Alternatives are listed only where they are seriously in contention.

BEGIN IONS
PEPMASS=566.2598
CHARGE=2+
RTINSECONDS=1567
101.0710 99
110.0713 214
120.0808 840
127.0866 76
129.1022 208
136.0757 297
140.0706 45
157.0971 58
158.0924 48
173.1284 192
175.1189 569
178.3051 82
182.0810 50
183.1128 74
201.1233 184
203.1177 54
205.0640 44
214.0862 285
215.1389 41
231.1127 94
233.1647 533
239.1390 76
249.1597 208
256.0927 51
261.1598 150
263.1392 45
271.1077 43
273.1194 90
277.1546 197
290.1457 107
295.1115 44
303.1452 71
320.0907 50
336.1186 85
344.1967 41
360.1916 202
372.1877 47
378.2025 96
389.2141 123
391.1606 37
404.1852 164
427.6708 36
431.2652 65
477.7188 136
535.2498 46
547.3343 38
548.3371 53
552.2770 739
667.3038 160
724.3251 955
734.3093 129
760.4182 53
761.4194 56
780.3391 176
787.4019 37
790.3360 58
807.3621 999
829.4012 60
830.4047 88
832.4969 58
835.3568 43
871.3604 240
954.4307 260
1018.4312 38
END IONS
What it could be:
1) LFM[+15.9949]GDYVDR | very high, 99%
Mods: oxidation on M3
Chemical formula: C50H74N12O16S
Calculated mass: 1130.5066 Da
Bonds covered: 8 of 8
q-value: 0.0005
Protein: Serine/threonine-protein phosphatase (O3P69_018560, A0AAW0T596)
Neutral mass: 1130.505 Da
Termini: one end was not made by the enzyme
Stretches of unproven order: none
Peaks accounted for: y1 +R 175.1189 | y2 +D 290.1457 | y3 +V 389.2141 | y4 +Y 552.2770 | y5 +D 667.3038 | y6 +G 724.3251 | y7 +M[+15.9949] 871.3604 | y8 +F 1018.4312 | b2 +LF 261.1598 | y1-NH3 158.0924 | y2-NH3 273.1194 | y3-NH3 372.1877 | y4-NH3 535.2498 | y7-CH4SO 807.3621 | y7-NH3^2 427.6708 | y8-CH4SO 954.4307 | b3-CH4SO 344.1967 | a2 233.1647 | int. M[+15.9949]G 205.0640 | int. YV 263.1392 | int. FM[+15.9949] 295.1115 | int. M[+15.9949]GD 320.0907 | int. GDY 336.1186 | immonium F 120.0808 | immonium Y 136.0757

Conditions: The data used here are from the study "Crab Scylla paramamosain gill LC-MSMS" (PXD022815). The origin of the sample is Scylla paramamosain. For digestion, trypsin was used. The spectra come from Orbitrap Fusion Lumos, and fragmentation was by HCD.